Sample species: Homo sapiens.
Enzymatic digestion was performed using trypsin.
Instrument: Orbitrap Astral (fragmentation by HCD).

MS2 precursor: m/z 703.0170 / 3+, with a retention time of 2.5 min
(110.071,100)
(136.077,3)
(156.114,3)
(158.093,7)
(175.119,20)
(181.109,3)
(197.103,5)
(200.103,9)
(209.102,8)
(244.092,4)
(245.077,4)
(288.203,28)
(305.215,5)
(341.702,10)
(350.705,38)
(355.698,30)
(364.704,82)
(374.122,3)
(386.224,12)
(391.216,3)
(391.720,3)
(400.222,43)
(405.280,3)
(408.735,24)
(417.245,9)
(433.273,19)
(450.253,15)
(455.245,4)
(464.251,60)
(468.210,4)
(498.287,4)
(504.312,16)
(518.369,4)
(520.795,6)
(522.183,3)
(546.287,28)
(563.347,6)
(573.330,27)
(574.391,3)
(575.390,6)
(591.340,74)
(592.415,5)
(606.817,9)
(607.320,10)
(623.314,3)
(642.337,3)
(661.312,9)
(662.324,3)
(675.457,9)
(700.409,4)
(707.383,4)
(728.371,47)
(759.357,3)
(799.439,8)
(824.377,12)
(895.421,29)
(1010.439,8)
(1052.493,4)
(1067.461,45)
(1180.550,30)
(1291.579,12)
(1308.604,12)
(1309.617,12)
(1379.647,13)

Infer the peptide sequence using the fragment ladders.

Taking the precursor at m/z 703.0170 with its charge of 3+, we get a neutral mass of 2106.029 Da.

y ladder (C-terminus first), start = water + proton (19.018):
y1 175.119: +156.101 = R
y2 288.203: +113.084 = L/I
y3 417.245: +129.042 = E
y4 546.287: +129.042 = a mass that would fit E
y5 661.312: +115.025 = D
y6 824.377: +163.065 = Y
y7 895.421: +71.044 = A
y8 1010.439: +115.018 = D
y9 1067.461: +57.022 = G
y10 1180.550: +113.089 = L/I
y11 1308.604: +128.054 = Q
y12 1379.647: +71.043 = A
The last y ion falls 727.39 short of MH+, which corresponds to a gap that this step does not resolve

Reading from the N-terminal end, the b series starts at a proton (1.007):
b1 433.273: +432.266 = Q with the terminal +304.21
b2 504.312: +71.039 = A
b3 591.340: +87.028 = S
b5 799.439: +208.099 = perhaps A + H (order unknown)

Given the precursor mass, the b ion at 591.340 and the y ion at 1379.647 break bonds that are 137.06 apart: H

Combined: (+304.21)-QASHAQLGDAYD{129.042}ELR. These steps give only the mass of each gap. L stands for leucine or isoleucine, which have the same mass.

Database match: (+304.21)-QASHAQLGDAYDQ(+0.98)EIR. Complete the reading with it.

The gap of 129.042 is Q(+0.98), calculated 129.043.
Whole peptide: calculated 2106.030 Da, measured 2106.029.

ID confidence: near certain
Explained peaks: 175.119 is y1, 288.203 is y2, 417.245 is y3, 546.287 is y4, 661.312 is y5, 824.377 is y6, 895.421 is y7, 1010.439 is y8, 1067.461 is y9, 1180.550 is y10, 1308.604 is y11, 1379.647 is y12, 433.273 is b1, 504.312 is b2, 591.340 is b3, 364.704 is b4 2+, 799.439 is b5, 400.222 is b5 2+, 464.251 is b6 2+, 520.795 is b7 2+, 606.817 is b9 2+, 642.337 is b10 2+, 158.093 is y1-NH3, 1291.579 is y11-NH3, 573.330 is b3-H2O, 355.698 is b4-H2O 2+, 391.216 is b5-H2O 2+, 455.245 is b6-H2O 2+, 405.280 is a1, 563.347 is a3, 181.109 is HA-CO internal, 200.103 is AQ internal, 209.102 is HA internal, 244.092 is GDA internal, 245.077 is DQ(+0.98) internal, 374.122 is DQ(+0.98)E internal, 110.071 is imm. H, 136.077 is imm. Y, 305.215 is cleaved tag, 607.320 is b9 2+ iso1, 1309.617 is y11 iso1